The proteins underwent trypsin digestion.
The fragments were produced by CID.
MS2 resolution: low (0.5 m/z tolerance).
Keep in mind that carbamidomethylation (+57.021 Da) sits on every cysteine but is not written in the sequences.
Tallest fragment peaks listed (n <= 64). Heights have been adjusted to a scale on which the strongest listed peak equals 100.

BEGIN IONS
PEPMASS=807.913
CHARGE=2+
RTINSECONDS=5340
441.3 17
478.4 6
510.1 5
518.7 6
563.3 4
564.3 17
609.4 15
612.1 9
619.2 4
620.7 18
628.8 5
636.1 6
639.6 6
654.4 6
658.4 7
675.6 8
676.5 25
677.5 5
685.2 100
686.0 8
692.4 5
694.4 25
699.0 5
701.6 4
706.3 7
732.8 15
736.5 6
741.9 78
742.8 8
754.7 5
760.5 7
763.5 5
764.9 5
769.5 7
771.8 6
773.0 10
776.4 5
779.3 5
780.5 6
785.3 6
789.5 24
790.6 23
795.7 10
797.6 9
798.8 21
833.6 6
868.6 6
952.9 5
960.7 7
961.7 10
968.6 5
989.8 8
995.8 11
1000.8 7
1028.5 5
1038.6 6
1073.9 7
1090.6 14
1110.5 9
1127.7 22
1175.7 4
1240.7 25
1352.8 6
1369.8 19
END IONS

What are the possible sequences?
QLR(+10.01)PYEACVIELN
Certainty: secure

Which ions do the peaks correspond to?
  564.3 b9^2
  685.2 b11^2
  741.9 b12^2
  769.5 a6
  780.5 b6-NH3
  797.6 b6
  868.6 b7
  1028.5 b8
  1110.5 y9
  1127.7 b9
  1240.7 b10
  1352.8 b11-NH3
  1369.8 b11

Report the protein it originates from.
Alpha-amylase (malA, A0A0H3K8Q6), residues 537 to 549.

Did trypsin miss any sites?
Count: 0.

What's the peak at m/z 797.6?
Ion b6 is the peak at m/z 797.6: the first 6 residues (QLRPYE), charge 1+.